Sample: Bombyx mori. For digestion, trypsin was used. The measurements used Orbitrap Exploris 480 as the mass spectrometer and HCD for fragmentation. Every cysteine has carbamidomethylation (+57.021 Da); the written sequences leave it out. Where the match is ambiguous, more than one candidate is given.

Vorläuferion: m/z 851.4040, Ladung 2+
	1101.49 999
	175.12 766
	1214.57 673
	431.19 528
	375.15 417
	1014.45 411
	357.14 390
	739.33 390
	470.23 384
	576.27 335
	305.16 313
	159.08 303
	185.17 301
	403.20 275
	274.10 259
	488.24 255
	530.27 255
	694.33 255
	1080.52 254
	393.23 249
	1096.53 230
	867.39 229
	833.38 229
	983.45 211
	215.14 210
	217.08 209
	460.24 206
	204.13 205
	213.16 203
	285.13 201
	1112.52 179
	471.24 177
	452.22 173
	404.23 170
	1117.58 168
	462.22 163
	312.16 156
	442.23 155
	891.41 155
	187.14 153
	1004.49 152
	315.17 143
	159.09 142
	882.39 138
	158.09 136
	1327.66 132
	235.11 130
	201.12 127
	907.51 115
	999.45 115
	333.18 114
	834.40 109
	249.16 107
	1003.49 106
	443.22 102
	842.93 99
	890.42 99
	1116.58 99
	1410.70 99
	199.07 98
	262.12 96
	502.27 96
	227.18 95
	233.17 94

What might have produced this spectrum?
SADTLLSFQYNEEGK (0.99)

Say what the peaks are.
1101.49: y9
1214.57: y10
375.15: b4
1014.45: y8
357.14: b4-H2O
739.33: y6
470.23: b5-H2O
576.27: y5
159.08: b2
274.10: b3
488.24: b5
867.39: y7
215.14: TL internal
217.08: DT internal
460.24: a5
204.13: y2
462.22: y4
187.14: TL-CO internal
315.17: y3-H2O
1327.66: y11
235.11: SF internal
201.12: LS internal
333.18: y3
1410.70: y12-H2O
199.07: DT-H2O internal
227.18: LL internal